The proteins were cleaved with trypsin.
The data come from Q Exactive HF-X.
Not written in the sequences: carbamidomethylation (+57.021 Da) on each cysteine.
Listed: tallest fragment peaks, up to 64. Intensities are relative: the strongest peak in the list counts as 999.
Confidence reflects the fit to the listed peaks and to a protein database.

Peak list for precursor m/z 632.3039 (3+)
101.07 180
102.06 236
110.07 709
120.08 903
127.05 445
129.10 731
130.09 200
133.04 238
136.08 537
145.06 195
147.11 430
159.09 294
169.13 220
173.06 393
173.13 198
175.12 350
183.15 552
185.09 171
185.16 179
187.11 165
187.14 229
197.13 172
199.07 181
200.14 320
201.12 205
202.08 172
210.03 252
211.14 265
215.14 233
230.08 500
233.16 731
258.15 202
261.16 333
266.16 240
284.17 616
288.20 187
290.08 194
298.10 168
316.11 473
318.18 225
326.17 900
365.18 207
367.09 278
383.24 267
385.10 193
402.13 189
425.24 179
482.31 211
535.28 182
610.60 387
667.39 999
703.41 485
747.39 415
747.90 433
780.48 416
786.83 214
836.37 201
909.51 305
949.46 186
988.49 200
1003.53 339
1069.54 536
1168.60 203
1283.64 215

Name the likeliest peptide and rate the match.
1) GDNDPLDVCEIGQVVHK (99%)

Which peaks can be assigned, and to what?
667.39 (y6), 326.17 (internal DPL), 129.10 (y1-H2O), 110.07 (H immonium), 284.17 (y2), 1069.54 (y9), 747.90 (y13^2 iso1), 147.11 (y1), 780.48 (y7), 747.39 (y13^2), 173.06 (b2), 909.51 (y8), 383.24 (y3), 266.16 (y2-H2O), 133.04 (C(cam) immonium), 102.06 (E immonium), 1283.64 (y11), 482.31 (y4), 1168.60 (y10), 130.09 (y1-NH3), 145.06 (a2), 385.10 (b4-NH3), 402.13 (b4), 535.28 (y9^2), 101.07 (Q immonium), 425.24 (internal PLDV)

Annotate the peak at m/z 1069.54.
The peak at m/z 1069.54 belongs to y9, i.e. the last 9 residues (CEIGQVVHK), charge 1+.